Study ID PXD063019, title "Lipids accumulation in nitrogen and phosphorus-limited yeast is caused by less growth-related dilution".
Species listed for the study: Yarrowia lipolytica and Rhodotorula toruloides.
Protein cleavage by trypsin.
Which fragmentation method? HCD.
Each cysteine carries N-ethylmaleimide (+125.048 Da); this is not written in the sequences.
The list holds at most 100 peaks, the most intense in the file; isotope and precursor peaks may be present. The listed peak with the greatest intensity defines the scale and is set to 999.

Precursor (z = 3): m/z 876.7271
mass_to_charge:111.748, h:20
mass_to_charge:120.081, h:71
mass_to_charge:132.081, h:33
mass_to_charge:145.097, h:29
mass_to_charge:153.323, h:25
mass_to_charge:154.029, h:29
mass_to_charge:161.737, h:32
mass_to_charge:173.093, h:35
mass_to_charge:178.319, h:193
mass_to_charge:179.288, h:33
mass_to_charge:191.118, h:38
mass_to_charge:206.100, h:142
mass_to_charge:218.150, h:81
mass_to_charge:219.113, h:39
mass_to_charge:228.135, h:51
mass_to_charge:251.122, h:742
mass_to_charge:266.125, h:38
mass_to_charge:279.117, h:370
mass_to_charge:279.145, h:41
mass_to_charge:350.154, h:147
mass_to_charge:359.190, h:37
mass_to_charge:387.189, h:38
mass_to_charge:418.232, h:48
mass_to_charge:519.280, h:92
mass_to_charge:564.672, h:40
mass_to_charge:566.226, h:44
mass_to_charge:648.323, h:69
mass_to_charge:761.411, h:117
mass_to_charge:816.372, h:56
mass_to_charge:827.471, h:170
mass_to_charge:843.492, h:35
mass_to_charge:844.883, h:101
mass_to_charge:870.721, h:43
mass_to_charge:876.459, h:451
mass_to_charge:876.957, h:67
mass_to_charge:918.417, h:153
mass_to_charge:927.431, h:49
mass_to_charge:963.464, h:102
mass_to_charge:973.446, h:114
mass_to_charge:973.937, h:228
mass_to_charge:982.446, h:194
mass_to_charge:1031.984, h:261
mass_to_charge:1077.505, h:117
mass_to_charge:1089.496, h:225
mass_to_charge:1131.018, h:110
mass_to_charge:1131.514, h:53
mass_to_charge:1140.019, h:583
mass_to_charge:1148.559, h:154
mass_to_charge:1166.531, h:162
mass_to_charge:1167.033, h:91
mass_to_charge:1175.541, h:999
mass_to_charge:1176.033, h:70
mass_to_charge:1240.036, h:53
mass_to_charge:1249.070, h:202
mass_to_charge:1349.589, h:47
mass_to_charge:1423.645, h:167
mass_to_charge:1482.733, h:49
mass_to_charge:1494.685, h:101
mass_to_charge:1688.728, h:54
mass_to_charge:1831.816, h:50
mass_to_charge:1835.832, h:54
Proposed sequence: MFATDVQFGHAGSMANSDLETAEAK 99%
Mods: none
Elemental formula: C111H170N30O40S2
Share of listed intensity explained: 80%
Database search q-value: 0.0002
Order not shown by the fragments: G12-S13, S17-D18, A22-E23, A24-K25
Peak labels: 218.15: y(2) | 418.23: y(4) | 519.28: y(5) | 648.32: y(6) | 761.41: y(7) | 963.46: y(9) | 1077.51: y(10) | 1148.56: y(11) | 1423.65: y(14) | 1494.69: y(15) | 816.37: y(16)²⁺ | 844.88: y(17)²⁺ | 1835.83: y(18) | 918.42: y(18)²⁺ | 982.45: y(19)²⁺ | 1031.98: y(20)²⁺ | 1089.50: y(21)²⁺ | 1140.02: y(22)²⁺ | 1175.54: y(23)²⁺ | 1249.07: y(24)²⁺ | 279.12: b(2) | 350.15: b(3) | 566.23: b(5) | 1349.59: b(13) | 973.45: y(19)-H2O²⁺ | 973.94: y(19)-NH3²⁺ | 1131.02: y(22)-H2O²⁺ | 1166.53: y(23)-H2O²⁺ | 251.12: a(2) | 870.72: precursor-H2O³⁺ | 145.10: int. AT-CO | 173.09: int. AT | 191.12: int. FA-CO | 219.11: int. FA | 228.14: int. VQ | 266.13: int. GHA | 387.19: int. ATDV | 120.08: imm(F) | 1131.51: y(22)-H2O²⁺ M+1 | 1167.03: y(23)-H2O²⁺ M+1 | 1176.03: y(23)²⁺ M+1